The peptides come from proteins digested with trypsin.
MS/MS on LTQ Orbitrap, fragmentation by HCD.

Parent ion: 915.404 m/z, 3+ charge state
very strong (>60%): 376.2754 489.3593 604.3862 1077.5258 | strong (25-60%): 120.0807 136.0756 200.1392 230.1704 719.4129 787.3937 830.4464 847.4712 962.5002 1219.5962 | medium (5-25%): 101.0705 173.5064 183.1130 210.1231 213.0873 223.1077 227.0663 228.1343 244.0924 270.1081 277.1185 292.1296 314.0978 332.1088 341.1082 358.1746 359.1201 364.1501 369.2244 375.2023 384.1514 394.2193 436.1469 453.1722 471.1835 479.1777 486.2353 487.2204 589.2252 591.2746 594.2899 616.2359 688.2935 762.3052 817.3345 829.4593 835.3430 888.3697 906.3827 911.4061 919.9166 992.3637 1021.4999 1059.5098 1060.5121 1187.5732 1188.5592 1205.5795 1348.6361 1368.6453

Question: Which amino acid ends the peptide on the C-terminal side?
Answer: Lysine [K].

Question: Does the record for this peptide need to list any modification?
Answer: Yes, it carries a TMT 6/10/11-plex tag on K22.

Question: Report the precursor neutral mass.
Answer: 2743.190 Da [(m/z − 1.00728) × 3].

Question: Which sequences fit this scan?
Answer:
1. QVFESDEAPDGNSYQDDQDDLK(tmt)	99%

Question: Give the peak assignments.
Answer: 376.2754 (y1+), 489.3593 (y2+), 604.3862 (y3+), 1077.5258 (y7+), 719.4129 (y4+), 136.0756 (immonium Y), 847.4712 (y5+), 200.1392 (a2+), 120.0807 (immonium F), 230.1704 (intact tag), 962.5002 (y6+), 830.4464 (y5-NH3+), 1205.5795 (y8+), 384.1514 (internal-PDGN), 277.1185 (internal-FE), 228.1343 (b2+), 1188.5592 (y8-NH3+), 213.0873 (internal-PD), 471.1835 (internal-PDGNS), 358.1746 (b3-NH3+), 919.9166 (y14++), 888.3697 (b8-H2O+), 817.3345 (b7-H2O+), 906.3827 (b8+), 332.1088 (internal-ESD), 375.2023 (b3+), 1187.5732 (y8-H2O+), 594.2899 (y8-H2O++), 244.0924 (internal-QD), 911.4061 (y14-NH3++), 479.1777 (internal-FESD), 270.1081 (internal-PDG), 1368.6453 (y9+), 210.1231 (b2-H2O+), 101.0705 (a1+), 487.2204 (b4-NH3+), 486.2353 (b4-H2O+), 688.2935 (b6-H2O+), 359.1201 (internal-QDD), 835.3430 (b7+), 292.1296 (internal-YQ), 314.0978 (internal-ESD-H2O), 591.2746 (b5+), 1060.5121 (y7-H2O+ iso1), 829.4593 (y5-H2O+), 1059.5098 (y7-H2O+), 364.1501 (internal-FES)

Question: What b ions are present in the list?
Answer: b2, b3, b5, b7 and b8.